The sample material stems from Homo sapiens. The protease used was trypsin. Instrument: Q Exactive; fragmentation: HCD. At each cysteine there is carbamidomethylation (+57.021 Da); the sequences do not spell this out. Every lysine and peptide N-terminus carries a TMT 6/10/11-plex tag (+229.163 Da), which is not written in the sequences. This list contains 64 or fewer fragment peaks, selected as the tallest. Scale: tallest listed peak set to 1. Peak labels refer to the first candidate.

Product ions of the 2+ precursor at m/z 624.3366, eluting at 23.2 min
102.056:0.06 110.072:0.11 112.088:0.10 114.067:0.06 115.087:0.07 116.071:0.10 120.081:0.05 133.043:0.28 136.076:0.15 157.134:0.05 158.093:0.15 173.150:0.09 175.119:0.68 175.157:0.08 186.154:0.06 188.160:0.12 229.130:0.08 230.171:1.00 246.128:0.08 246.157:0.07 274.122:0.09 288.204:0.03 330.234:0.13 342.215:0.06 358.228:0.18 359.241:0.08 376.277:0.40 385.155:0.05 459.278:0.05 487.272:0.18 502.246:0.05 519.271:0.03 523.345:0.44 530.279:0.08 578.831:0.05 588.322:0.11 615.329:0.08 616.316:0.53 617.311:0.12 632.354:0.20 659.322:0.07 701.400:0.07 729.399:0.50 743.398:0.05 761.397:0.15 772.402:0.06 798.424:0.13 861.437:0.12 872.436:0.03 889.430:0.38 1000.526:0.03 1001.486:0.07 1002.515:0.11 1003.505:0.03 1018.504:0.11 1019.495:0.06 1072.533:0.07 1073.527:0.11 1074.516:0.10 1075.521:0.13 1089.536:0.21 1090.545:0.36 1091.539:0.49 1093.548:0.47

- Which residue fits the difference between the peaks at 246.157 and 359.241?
  gap=113.084; residue=leucine or isoleucine (L/I); residue mass=113.084

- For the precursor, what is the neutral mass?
  From (m/z − 1.00728) × 2 we get 1246.659 Da.

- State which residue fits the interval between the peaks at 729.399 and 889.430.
  Taking the difference yields 160.031, in agreement with cysteine (C) with carbamidomethylation, residue mass 160.031.

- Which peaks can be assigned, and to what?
  175.119 y1; 246.157 y2; 359.241 y3; 519.271 y4; 632.354 y5; 761.397 y6; 358.228 b1; 487.272 b2; 616.316 b3; 729.399 b4; 889.430 b5; 1002.515 b6; 158.093 y1-NH3; 229.130 y2-NH3; 342.215 y3-NH3; 502.246 y4-NH3; 872.436 y7-H2O; 330.234 a1; 459.278 a2; 588.322 a3; 701.400 a4; 861.437 a5; 615.329 p-H2O 2+; 102.056 imm. E; 112.088 imm. R-NH3; 133.043 imm. C(cam); 230.171 whole tag

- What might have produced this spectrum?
  QEELCLAR (99%)

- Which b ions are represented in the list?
  b1, b2, b3, b4, b5 and b6.